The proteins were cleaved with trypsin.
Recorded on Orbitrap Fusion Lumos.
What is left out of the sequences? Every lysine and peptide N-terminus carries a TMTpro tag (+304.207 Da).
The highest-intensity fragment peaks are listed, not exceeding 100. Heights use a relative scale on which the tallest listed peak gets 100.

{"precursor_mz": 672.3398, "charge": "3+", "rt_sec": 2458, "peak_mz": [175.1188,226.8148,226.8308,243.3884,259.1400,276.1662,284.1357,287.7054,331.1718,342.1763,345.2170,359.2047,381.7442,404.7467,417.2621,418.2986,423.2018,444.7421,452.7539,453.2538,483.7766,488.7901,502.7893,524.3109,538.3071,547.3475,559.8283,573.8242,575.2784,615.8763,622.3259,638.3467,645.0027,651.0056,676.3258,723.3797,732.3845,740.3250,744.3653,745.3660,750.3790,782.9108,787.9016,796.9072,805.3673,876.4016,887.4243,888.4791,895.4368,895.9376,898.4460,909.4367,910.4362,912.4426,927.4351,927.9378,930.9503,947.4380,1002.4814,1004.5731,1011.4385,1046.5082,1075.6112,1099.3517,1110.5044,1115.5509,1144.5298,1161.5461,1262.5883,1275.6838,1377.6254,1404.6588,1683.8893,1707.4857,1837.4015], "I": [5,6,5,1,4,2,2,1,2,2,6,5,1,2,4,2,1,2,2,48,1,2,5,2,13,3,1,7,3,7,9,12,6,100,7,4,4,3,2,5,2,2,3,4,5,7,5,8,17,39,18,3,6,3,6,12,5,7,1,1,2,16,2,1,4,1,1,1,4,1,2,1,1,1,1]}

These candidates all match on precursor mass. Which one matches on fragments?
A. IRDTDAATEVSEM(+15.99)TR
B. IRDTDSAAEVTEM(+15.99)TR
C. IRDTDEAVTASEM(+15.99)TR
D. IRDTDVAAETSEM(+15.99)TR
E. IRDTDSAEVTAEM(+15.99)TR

D. Matched b and y ion counts: 10 for A, 10 for B, 11 for C, 19 for D and 10 for E.

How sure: 0.99
Identified fragments: y1 (175.1188); y2 (276.1662); y3 (423.2018); y6 (740.3250); y9 (1011.4385); y10 (1110.5044); b1 (418.2986); b2++ (287.7054); b3++ (345.2170); b5++ (453.2538); b6 (1004.5731); b6++ (502.7893); b7 (1075.6112); b7++ (538.3071); b8++ (573.8242); b9 (1275.6838); b9++ (638.3467); b11++ (732.3845); b12++ (796.9072); y2-NH3 (259.1400); y3-CH4SO (359.2047); y5-CH4SO (575.2784); y6-CH4SO (676.3258); y7-CH4SO (805.3673); y8-CH4SO (876.4016); y9-CH4SO (947.4380); y10-CH4SO (1046.5082); y12-CH4SO (1262.5883); b5-NH3 (888.4791); b5-NH3++ (444.7421); b11-H2O++ (723.3797); b12-H2O++ (787.9016); b14-NH3++ (912.4426); parent-CH4SO+++ (651.0056)